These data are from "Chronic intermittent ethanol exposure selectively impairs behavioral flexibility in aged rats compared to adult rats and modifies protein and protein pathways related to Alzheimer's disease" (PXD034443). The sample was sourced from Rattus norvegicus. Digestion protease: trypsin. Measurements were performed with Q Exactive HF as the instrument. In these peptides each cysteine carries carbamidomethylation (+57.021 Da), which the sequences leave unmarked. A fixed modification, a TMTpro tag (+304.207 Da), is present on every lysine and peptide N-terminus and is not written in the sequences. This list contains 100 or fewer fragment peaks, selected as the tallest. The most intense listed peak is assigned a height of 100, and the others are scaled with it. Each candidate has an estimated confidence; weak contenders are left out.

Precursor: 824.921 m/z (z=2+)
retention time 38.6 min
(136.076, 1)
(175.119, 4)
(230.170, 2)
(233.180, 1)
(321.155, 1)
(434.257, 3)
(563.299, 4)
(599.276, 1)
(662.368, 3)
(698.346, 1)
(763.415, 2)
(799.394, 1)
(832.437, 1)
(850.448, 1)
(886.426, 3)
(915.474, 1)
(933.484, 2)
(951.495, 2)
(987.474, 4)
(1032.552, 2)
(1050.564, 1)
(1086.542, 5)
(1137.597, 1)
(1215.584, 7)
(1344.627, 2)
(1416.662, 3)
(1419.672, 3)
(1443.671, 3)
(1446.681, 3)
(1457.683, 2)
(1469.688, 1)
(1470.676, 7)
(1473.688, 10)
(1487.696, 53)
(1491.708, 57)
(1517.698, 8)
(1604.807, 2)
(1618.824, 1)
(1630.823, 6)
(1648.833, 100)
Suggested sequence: EEVTSTVSSSYR - 0.99
Modified residues: only the fixed ones
Matched intensity: 48%
Bond coverage: 9 of 11
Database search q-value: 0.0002
Protein match: Microtubule-associated protein 6 (Map6, Q63560)
Location: 466-477
Measured neutral mass: 1647.827 Da
Matched peaks:
| m/z | ion |
|---|---|
| 136.08 | Y immonium |
| 175.12 | y1 |
| 321.16 | y2-NH3 |
| 434.26 | b1 |
| 563.30 | b2 |
| 599.28 | y5 |
| 662.37 | b3 |
| 698.35 | y6 |
| 763.42 | b4 |
| 799.39 | y7 |
| 832.44 | b5-H2O |
| 850.45 | b5 |
| 886.43 | y8 |
| 933.48 | b6-H2O |
| 951.50 | b6 |
| 987.47 | y9 |
| 1032.55 | b7-H2O |
| 1050.56 | b7 |
| 1086.54 | y10 |
| 1137.60 | b8 |
| 1215.58 | y11 |
| 1648.83 | precursor |